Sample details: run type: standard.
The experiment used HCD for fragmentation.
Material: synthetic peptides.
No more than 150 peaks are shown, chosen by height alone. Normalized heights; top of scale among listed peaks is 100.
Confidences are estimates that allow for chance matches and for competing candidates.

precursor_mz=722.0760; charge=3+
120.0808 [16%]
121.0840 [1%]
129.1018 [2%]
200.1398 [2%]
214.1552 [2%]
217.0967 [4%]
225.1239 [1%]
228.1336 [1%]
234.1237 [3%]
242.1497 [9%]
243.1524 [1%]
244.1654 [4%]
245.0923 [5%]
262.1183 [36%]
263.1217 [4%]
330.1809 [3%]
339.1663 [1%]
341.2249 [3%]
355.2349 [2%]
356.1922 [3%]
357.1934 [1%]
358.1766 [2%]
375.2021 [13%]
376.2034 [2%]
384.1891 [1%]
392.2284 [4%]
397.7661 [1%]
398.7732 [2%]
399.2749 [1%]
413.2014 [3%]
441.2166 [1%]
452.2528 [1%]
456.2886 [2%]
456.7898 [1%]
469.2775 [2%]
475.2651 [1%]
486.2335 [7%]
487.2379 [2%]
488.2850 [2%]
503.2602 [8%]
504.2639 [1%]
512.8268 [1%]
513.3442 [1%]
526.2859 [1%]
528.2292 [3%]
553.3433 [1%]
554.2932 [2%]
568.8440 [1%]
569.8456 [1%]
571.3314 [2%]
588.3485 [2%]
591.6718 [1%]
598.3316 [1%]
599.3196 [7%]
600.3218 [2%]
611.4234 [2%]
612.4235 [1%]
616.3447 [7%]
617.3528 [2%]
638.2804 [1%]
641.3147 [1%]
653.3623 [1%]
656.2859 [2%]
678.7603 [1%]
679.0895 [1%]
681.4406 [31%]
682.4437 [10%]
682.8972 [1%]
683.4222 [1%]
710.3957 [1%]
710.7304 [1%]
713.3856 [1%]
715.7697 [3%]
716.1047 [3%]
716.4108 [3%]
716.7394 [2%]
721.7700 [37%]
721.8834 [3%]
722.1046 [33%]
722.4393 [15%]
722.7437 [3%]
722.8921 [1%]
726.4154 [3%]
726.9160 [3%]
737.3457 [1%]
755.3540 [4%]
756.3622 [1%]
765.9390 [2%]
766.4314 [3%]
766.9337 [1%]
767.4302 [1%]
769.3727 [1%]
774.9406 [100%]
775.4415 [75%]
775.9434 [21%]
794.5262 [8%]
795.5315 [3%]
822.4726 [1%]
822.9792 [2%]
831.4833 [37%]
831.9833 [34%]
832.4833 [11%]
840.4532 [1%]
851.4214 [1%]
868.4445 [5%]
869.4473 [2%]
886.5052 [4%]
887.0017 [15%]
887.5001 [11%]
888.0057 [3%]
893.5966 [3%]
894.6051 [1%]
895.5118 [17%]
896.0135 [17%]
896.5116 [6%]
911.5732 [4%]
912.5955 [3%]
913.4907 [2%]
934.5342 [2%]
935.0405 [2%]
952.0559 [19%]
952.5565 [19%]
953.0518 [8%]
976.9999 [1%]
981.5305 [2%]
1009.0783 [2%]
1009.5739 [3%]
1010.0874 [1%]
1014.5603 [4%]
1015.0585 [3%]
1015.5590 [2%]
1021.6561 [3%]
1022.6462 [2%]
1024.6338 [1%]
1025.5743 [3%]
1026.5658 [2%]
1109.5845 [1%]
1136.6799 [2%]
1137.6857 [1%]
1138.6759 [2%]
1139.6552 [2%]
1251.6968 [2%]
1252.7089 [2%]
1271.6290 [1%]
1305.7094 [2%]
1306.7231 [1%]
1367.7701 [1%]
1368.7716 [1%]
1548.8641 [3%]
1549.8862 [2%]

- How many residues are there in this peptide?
  Residues: 19.

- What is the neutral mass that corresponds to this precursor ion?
  The neutral mass is 2163.206 Da, from (m/z − 1.00728) × 3.

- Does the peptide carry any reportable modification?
  No, none.

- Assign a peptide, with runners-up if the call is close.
  FNLQLPSLDDQVIPARLPK [0.99]

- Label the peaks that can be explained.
  y2 at 244.1654; y6 at 681.4406; y6^2 at 341.2249; y7 at 794.5262; y7^2 at 397.7661; y8 at 893.5966; y9 at 1021.6561; y10 at 1136.6799; y10^2 at 568.8440; y11 at 1251.6968; y12^2 at 682.8972; y13^2 at 726.4154; y14 at 1548.8641; y14^2 at 774.9406; y15^2 at 831.4833; y16^2 at 895.5118; y17^2 at 952.0559; y18^2 at 1009.0783; b2 at 262.1183; b3 at 375.2021; b4 at 503.2602; b5 at 616.3447; b11 at 1271.6290; y1-H2O at 129.1018; y14-H2O^2 at 765.9390; y14-NH3^2 at 766.4314; y15-H2O^2 at 822.4726; y15-NH3^2 at 822.9792; y16-H2O^2 at 886.5052; y16-NH3^2 at 887.0017; b2-NH3 at 245.0923; b3-NH3 at 358.1766; b4-NH3 at 486.2335; b5-H2O at 598.3316; b5-NH3 at 599.3196; a2 at 234.1237; a4 at 475.2651; a5 at 588.3485; internal NL-CO at 200.1398; internal LQ-CO at 214.1552; internal NL at 228.1336; internal LQ at 242.1497; internal LQL at 355.2349; internal NLQ at 356.1922; internal PSLD at 413.2014; internal NLQL at 469.2775; internal PSLDD at 528.2292; internal PSLDDQ at 656.2859; Imm-F at 120.0808; Imm-F iso1 at 121.0840; internal LQ iso1 at 243.1524; b2 iso1 at 263.1217; internal NLQ iso1 at 357.1934; b3 iso1 at 376.2034; b4-NH3 iso1 at 487.2379; b4 iso1 at 504.2639; b5-NH3 iso1 at 600.3218; b5 iso1 at 617.3528; y6 iso1 at 682.4437; y13^2 iso1 at 726.9160; y14-NH3^2 iso1 at 766.9337; y14-NH3^2 iso2 at 767.4302; y14^2 iso1 at 775.4415; y14^2 iso2 at 775.9434; y7 iso1 at 795.5315; y15^2 iso1 at 831.9833; y15^2 iso2 at 832.4833; y16-NH3^2 iso1 at 887.5001; y16-NH3^2 iso2 at 888.0057; y8 iso1 at 894.6051; y16^2 iso1 at 896.0135; y16^2 iso2 at 896.5116; y17^2 iso1 at 952.5565; y17^2 iso2 at 953.0518; y18^2 iso1 at 1009.5739; y10 iso1 at 1137.6857; y11 iso1 at 1252.7089

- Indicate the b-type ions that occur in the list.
  b2, b3, b4, b5 and b11.

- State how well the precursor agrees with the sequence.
  The error is +0.5 ppm relative to the theoretical m/z of 722.0757.

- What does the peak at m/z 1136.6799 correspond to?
  m/z 1136.6799 is y10: the last 10 residues (DQVIPARLPK), charge 1+.